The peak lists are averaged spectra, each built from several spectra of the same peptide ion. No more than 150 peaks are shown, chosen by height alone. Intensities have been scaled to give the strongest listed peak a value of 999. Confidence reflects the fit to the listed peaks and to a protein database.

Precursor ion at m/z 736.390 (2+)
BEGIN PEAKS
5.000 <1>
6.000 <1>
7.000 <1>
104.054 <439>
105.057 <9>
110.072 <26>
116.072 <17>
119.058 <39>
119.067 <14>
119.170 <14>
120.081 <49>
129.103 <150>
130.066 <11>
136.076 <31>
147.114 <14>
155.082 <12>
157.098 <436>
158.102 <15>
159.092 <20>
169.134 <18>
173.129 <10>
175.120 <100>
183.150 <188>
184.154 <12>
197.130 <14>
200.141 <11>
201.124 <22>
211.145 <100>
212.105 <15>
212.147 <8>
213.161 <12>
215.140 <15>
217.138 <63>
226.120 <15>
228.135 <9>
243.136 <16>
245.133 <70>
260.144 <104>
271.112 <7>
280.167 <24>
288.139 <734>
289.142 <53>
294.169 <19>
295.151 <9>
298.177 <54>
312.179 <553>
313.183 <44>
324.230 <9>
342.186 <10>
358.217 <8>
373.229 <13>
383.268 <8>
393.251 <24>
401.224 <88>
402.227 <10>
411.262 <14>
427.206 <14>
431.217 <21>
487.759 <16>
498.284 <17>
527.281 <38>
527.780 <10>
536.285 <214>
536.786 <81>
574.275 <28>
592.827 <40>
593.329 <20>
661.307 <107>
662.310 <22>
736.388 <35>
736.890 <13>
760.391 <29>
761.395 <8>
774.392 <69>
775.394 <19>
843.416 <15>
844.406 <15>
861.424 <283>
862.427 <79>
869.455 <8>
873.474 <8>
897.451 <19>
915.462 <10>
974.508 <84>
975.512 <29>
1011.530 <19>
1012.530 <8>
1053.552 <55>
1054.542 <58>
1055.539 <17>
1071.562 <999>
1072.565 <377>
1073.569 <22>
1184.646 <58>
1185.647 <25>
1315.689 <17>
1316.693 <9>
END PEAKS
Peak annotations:
175.120  y1 +R
312.179  y2 +H
427.206  y3 +D
574.275  y4 +F
661.307  y5 +S
774.392  y6 +L
861.424  y7 +S
431.217  y7 2+
974.508  y8 +I
487.759  y8 2+
1071.562  y9 +P
536.285  y9 2+
1184.646  y10 +L
592.827  y10 2+
1315.689  y11 +M
157.098  b1 +[Carbamyl]-L
288.139  b2 +M
401.224  b3 +L
294.169  y2-H2O
295.151  y2-NH3
843.416  y7-H2O
844.406  y7-NH3
1053.552  y9-H2O
1054.542  y9-NH3
527.281  y9-H2O 2+
129.103  a1
260.144  a2
373.229  a3
736.388  prec 2+
173.129  int(IS-CO)
183.150  int(LP-CO)
201.124  int(IS)
211.145  int(LP)
217.138  int(ML-CO)
245.133  int(ML)
280.167  int(PIS-H2O)
298.177  int(PIS)
324.230  int(LPI)
342.186  int(MLP)
411.262  int(LPIS)
104.054  immonium M
110.072  immonium H
120.081  immonium F
105.057  immonium M M+1
158.102  b1 M+1
184.154  int(LP-CO) M+1
212.147  int(LP) M+1
289.142  b2 M+1
313.183  y2 M+1
402.227  b3 M+1
527.780  y9-H2O 2+ M+1
536.786  y9 2+ M+1
593.329  y10 2+ M+1
662.310  y5 M+1
736.890  prec 2+ M+1
775.394  y6 M+1
862.427  y7 M+1
975.512  y8 M+1
1055.539  y9-NH3 M+1
1072.565  y9 M+1
1073.569  y9 M+2
1185.647  y10 M+1
1316.693  y11 M+1
Call: [Carbamyl]-LMLPISLSFDHR
Estimated confidence: high, 99%
PTMs: carbamylation on the N-terminus | Protein's organism: Escherichia coli | Order taken from the database: none

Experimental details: The sample was taken from Escherichia coli. Fragmentation: HCD.